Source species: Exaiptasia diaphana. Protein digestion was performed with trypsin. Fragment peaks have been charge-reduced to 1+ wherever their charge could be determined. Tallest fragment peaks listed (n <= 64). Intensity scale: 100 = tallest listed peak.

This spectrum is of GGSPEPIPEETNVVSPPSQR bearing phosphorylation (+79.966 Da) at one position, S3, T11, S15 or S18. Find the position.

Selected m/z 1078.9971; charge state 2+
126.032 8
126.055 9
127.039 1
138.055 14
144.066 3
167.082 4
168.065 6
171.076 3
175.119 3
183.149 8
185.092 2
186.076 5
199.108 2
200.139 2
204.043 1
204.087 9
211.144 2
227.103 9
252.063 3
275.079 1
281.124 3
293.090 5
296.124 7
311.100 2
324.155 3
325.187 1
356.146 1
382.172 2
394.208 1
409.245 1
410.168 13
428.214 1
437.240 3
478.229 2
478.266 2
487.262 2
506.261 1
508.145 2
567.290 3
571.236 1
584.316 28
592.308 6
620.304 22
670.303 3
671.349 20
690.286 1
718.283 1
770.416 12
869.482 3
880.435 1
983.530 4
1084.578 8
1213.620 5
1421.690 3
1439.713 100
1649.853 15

The modification is assigned to S3: GGS[Phospho]PEPIPEETNVVSPPSQR. Ion evidence (y10+ at 1084.578, y13+ at 1439.713 and y15+ at 1649.853) fits S3, not T11. The site that agrees with y6+ at 671.349, y13+ at 1439.713 and y15+ at 1649.853 is S3 and not S15. y5+ at 584.316, y6+ at 671.349 and y13+ at 1439.713 can be matched with the modification on S3, but not with it on S18.

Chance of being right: 0.99
Peak labels: 1439.713 -> y13+; 584.316 -> y5+; 620.304 -> b7-H3PO4+; 671.349 -> y6+; 1649.853 -> y15+; 410.168 -> b5-H3PO4+; 770.416 -> y7+; 227.103 -> PE internal; 183.149 -> PI-CO internal; 1084.578 -> y10+; 1213.620 -> y11+; 167.082 -> SP-H2O internal; 983.530 -> y9+; 567.290 -> y5-NH3+; 324.155 -> PEP internal; 175.119 -> y1+; 869.482 -> y8+; 281.124 -> b4-H3PO4+; 670.303 -> PEETNV internal; 437.240 -> PEPI internal; 199.108 -> PE-CO internal; 487.262 -> y4+; 211.144 -> PI internal; 508.145 -> b5+; 185.092 -> SP internal; 690.286 -> a7+; 356.146 -> PEE internal; 571.236 -> PEETN internal; 718.283 -> b7+